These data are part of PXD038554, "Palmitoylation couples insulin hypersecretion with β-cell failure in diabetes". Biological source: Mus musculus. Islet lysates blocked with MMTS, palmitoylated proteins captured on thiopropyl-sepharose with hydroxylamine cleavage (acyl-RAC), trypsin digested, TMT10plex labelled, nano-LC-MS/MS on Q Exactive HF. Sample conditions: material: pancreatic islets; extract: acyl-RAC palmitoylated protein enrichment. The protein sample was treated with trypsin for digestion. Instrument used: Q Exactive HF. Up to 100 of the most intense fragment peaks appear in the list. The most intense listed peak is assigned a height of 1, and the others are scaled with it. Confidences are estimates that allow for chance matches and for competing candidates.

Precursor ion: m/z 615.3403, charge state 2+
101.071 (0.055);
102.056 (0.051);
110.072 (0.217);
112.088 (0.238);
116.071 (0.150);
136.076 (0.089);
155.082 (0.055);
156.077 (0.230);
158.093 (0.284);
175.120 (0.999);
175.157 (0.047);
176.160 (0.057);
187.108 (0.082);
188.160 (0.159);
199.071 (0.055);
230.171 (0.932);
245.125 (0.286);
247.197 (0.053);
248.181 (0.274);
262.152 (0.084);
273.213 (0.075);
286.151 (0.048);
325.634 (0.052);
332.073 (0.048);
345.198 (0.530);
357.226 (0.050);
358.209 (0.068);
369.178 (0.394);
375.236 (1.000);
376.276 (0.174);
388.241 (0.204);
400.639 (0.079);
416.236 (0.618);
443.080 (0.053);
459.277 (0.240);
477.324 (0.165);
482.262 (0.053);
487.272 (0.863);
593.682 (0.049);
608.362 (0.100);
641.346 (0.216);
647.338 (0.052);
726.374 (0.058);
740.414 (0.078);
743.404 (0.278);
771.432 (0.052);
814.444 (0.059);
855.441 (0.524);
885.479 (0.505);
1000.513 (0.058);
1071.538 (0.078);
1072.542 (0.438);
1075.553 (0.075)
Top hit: [+229.1629]-DAAPGVDLSR [secure]
Molecular formula: C49[13C]4H89N14[15N]O18
Matched intensity: 73%
Precursor neutral mass: 1228.666 Da
Peptide ends: one end was not made by the enzyme
Order not fixed by the main ion series: P4-G5
Peak labels:
112.088  imm. R-NH3
155.082  internal-PG
158.093  y(1)-NH3
175.120  y(1)
230.171  tag ion
245.125  y(2)-NH3
262.152  y(2)
345.198  b(1)
357.226  y(3)-H2O
358.209  y(3)-NH3
369.178  internal-PGVD
375.236  y(3)
388.241  a(2)
416.236  b(2)
459.277  a(3)
482.262  internal-PGVDL
487.272  b(3)
641.346  b(5)
726.374  y(7)-NH3
740.414  b(6)
743.404  y(7)
814.444  y(8)
855.441  b(7)
885.479  y(9)